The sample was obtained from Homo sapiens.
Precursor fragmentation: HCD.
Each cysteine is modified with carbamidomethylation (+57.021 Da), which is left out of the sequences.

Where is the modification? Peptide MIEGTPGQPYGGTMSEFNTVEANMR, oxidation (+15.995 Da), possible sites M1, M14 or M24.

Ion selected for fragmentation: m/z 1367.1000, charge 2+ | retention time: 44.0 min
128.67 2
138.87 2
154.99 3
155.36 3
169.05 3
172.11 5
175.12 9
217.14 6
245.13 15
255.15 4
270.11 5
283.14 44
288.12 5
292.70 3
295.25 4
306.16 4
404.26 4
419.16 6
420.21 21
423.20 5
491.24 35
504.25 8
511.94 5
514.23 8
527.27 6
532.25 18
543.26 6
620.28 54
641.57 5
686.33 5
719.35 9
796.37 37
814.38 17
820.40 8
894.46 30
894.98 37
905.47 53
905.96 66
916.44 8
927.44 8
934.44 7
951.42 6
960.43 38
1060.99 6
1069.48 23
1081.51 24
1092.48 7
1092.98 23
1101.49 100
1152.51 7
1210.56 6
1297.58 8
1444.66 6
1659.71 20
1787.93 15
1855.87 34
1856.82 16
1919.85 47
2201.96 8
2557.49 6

It is M14, and not M24, that fits y4 at 491.24, y5 at 620.28 and y9 at 1081.51. Fits M14, not M1: y17++ at 960.43, y20++ at 1101.49 and y17 at 1919.85. Modified at M14: MIEGTPGQPYGGTM(+15.99)SEFNTVEANMR.

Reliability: confident
Interpreted peaks:
175.12 y1
306.16 y2
420.21 y3
491.24 y4
620.28 y5
719.35 y6
820.40 y7
934.44 y8
1081.51 y9
1210.56 y10
1297.58 y11
1659.71 y15
1919.85 y17
960.43 y17++
2201.96 y20
1101.49 y20++
245.13 b2
532.25 b5
686.33 b7
814.38 b8
916.44 y8-H2O
951.42 y17-H2O++
1069.48 y20-CH4SO++
1092.48 y20-H2O++
1092.98 y20-NH3++
514.23 b5-H2O
796.37 b8-H2O
217.14 a2
504.25 a5
270.11 int. EGT-H2O
283.14 int. PGQ
288.12 int. EGT
543.26 int. PGQPY